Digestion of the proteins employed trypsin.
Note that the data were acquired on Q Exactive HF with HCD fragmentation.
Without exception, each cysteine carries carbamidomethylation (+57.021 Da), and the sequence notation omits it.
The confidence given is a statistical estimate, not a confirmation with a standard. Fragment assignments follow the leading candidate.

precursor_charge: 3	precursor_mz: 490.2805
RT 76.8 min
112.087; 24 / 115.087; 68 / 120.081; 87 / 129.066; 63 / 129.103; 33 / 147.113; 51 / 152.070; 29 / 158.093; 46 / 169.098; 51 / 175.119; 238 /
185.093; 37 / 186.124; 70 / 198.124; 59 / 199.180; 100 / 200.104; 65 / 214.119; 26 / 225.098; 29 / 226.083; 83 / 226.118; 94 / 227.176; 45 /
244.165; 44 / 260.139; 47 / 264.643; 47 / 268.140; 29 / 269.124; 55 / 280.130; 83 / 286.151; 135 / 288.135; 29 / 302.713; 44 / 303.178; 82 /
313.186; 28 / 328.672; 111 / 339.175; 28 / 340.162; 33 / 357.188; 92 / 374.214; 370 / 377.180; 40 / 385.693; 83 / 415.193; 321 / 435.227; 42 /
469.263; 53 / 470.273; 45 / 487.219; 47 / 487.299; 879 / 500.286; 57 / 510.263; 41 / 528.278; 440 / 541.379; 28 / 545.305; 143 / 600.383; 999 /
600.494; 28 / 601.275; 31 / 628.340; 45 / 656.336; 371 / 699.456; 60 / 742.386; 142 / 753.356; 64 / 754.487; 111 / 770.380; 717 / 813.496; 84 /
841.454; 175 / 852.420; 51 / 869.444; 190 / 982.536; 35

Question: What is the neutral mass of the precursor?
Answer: A neutral mass of 1467.820 Da follows from (m/z − 1.00728) × 3.

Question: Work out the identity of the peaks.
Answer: 600.383 [y5], 487.299 [y4], 770.380 [b6], 528.278 [b4], 656.336 [b5], 374.214 [y3], 415.193 [b3], 175.119 [y1], 869.444 [b7], 841.454 [a7], 742.386 [a6], 286.151 [b2], 328.672 [b5²⁺], 199.180 [internal II-CO], 357.188 [y3-NH3], 813.496 [y7], 385.693 [b6²⁺], 303.178 [y2], 186.124 [internal NV-CO], 200.104 [internal AQ], 753.356 [b6-NH3], 699.456 [y6], 500.286 [a4], 269.124 [b2-NH3], 852.420 [b7-NH3], 264.643 [b4²⁺], 158.093 [y1-NH3], 227.176 [internal II], 628.340 [a5], 470.273 [y4-NH3], 435.227 [b7²⁺], 510.263 [b4-H2O], 377.180 [b6-NH3²⁺], 982.536 [b8], 268.140 [b2-H2O], 313.186 [internal IAQ], 214.119 [internal NV], 112.087 [imm(R-NH3)]

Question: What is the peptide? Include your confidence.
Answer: REELQNVIIAQR
Probability correct: 0.99

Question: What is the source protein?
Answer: Large ribosomal subunit protein eL36 (rpl-36, P49181, Caenorhabditis elegans), residues 89 to 100.

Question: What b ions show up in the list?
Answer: b2, b3, b4, b5, b6, b7 and b8.